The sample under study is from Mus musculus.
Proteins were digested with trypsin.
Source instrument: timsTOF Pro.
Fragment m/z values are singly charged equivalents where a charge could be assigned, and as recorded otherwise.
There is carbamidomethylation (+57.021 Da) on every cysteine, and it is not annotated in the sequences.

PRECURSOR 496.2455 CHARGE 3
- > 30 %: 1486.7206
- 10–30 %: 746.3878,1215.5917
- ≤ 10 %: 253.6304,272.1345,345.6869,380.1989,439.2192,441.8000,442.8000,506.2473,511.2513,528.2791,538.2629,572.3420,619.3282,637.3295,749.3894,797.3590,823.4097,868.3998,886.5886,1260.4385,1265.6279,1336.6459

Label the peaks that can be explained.
y4: 538.26
y5 +V: 637.33
y6 +C: 797.36
y7 +A: 868.40
y10 +PHL: 1215.59
b2 +RD: 272.13
b4 +PH: 506.25
b4²⁺: 253.63
b5 +L: 619.33
b6²⁺ +A: 345.69
precursor: 1486.72

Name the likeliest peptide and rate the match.
1. RDPHLACVAYER 0.99

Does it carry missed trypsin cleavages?
Yes, 1: after R1.

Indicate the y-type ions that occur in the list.
y4, y5, y6, y7 and y10.